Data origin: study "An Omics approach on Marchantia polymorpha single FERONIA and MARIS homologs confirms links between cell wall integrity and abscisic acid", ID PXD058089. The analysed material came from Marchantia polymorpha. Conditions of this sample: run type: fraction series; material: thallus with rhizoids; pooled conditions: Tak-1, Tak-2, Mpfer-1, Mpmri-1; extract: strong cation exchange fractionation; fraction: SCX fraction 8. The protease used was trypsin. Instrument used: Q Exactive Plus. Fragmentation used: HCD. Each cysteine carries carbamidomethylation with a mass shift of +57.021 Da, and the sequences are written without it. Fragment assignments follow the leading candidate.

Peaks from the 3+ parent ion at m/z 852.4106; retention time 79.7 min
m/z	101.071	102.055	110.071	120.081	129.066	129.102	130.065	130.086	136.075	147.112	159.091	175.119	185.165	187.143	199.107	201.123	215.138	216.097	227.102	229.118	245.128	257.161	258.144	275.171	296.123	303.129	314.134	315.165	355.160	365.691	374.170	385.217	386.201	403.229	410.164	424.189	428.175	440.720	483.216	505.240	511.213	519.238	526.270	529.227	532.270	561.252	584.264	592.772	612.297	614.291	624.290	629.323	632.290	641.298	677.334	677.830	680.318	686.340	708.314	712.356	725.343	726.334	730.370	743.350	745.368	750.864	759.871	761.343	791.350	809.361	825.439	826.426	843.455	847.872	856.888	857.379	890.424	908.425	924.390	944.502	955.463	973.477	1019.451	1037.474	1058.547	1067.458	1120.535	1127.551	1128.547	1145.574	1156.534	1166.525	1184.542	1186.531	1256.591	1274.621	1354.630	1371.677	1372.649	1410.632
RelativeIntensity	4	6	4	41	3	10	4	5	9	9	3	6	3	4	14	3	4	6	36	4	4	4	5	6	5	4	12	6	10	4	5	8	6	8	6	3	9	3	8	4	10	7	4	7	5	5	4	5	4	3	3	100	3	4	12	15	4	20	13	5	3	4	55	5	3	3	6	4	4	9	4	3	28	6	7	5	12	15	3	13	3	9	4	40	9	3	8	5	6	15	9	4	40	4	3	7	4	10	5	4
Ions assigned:
147.112	y1 +K
275.171	y2 +Q
403.229	y3 +Q
532.270	y4 +E
629.323	y5 +P
315.165	y5^2
730.370	y6 +T
365.691	y6^2
843.455	y7 +L
944.502	y8 +T
1058.547	y9 +N
1145.574	y10 +S
1274.621	y11 +E
1371.677	y12 +P
686.340	y12^2
759.871	y13^2 +F
424.189	b3 +LYM(+15.99)
561.252	b4 +H
708.314	b5 +F
809.361	b6 +T
908.425	b7 +V
1037.474	b8 +E
519.238	b8^2
1184.542	b9 +F
592.772	b9^2
641.298	b10^2 +P
1410.632	b11 +E
856.888	b14^2 +SNT
129.102	y1-H2O
130.086	y1-NH3
257.161	y2-H2O
258.144	y2-NH3
385.217	y3-H2O
386.201	y3-NH3
612.297	y5-NH3
712.356	y6-H2O
825.439	y7-H2O
826.426	y7-NH3
1127.551	y10-H2O
1128.547	y10-NH3
1354.630	y12-NH3
677.334	y12-H2O^2
677.830	y12-NH3^2
750.864	y13-H2O^2
745.368	b6-CH4SO
791.350	b6-H2O
890.424	b7-H2O
973.477	b8-CH4SO
1019.451	b8-H2O
1120.535	b9-CH4SO
1166.525	b9-H2O
632.290	b10-H2O^2
847.872	b14-H2O^2
680.318	a5
187.143	int TL-CO
199.107	int TP
201.123	int TV
215.138	int TL
216.097	int NT
227.102	int PE
229.118	int VE
245.128	int FP
296.123	int PES-H2O
303.129	int SNT
314.134	int PES
355.160	int PEQ
374.170	int EFP
428.175	int PESN
483.216	int PEQQ
529.227	int PESNT
101.071	imm Q
102.055	imm E
110.071	imm H
120.081	imm F
136.075	imm Y
Likeliest peptide: LYM(+15.99)HFTVEFPESNTLTPEQQK
ID confidence: 0.99
Mods: oxidation on M3
Molecular formula: C115H171N27O37S
Theoretical neutral mass: 2554.2050 Da
Share of listed intensity explained: 88%
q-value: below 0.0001
Organism: Marchantia polymorpha
Precursor neutral mass: 2554.210 Da